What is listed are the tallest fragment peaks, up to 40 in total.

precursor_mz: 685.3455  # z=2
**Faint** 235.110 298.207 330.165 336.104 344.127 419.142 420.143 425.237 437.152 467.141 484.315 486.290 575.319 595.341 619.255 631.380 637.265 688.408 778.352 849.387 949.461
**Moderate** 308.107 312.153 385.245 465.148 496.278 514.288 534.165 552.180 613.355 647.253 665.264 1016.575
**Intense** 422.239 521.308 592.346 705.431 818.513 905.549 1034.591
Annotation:
y3 +FQK	422.239
y4 +V	521.308
y5 +A	592.346
y6 +I	705.431
y7 +L	818.513
y8 +S	905.549
y9 +E	1034.591
b2 +C[Cysteinyl]I	336.104
b3 +E	465.148
b4 +S	552.180
b5 +L	665.264
b6 +I	778.352
b7 +A	849.387
y5-NH3	575.319
y6-NH3	688.408
y9-H2O	1016.575
b4-H2O	534.165
b5-H2O	647.253
a2	308.107
a3	437.152
a5	637.265
int IES-H2O	312.153
int IES	330.165
int SLIA	385.245
Ranked matches:
1) C[Cysteinyl]IESLIAVFQK [85%]
Elemental formula: C60H100N14O18S2; Calculated monoisotopic mass: 1368.6781 Da; Precursor mass error: -1.2 ppm; Explained intensity: 87%; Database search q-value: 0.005; Taxon: Homo sapiens

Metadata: Source species: Homo sapiens. Digestion: trypsin. These spectra were measured on timsTOF Pro. Processing: isotope clusters collapsed and converted to charge 1; other peaks left as measured.